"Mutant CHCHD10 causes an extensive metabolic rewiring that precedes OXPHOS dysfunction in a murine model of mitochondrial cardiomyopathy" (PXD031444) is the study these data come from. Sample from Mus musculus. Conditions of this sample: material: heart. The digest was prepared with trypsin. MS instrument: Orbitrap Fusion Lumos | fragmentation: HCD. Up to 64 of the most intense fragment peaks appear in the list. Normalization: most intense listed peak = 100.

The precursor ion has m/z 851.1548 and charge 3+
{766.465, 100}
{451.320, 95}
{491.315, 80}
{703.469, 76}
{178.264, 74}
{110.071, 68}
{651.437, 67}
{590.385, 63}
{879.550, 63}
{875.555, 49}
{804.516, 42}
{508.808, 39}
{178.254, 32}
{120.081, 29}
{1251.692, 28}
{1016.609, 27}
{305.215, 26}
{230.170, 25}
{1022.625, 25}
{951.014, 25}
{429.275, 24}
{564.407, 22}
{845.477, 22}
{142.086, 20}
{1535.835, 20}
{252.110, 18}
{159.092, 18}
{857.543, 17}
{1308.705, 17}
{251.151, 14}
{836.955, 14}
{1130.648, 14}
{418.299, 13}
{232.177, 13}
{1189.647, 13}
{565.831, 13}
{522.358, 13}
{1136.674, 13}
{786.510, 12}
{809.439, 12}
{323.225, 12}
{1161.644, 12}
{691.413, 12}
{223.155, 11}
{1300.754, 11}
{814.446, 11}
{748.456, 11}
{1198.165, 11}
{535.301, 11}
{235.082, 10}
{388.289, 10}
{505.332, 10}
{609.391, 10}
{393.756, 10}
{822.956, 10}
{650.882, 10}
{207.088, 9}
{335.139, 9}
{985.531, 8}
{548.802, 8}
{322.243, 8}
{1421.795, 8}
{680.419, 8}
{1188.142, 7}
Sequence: K(+304.21)VITAFNDDLNHLDSLK(+304.21), leaning; or (+304.21)-KVITAFNDDLNHLDSLK(+304.21), doubtful
Interpreted peaks (top candidate): 110.07 imm H; 120.08 imm F; 223.16 int. HL-CO; 251.15 int. HL; 252.11 int. NH; 305.22 intact tag; 451.32 y1; 508.81 y6++; 564.41 y2; 565.83 y7++; 651.44 y3; 748.46 y4-H2O; 766.47 y4; 836.96 b12++; 845.48 prec-NH3+++; 879.55 y5; 951.01 b14++; 985.53 b15-H2O++; 1016.61 y6; 1130.65 y7; 1308.71 b9; 1421.80 b10; 1535.84 b11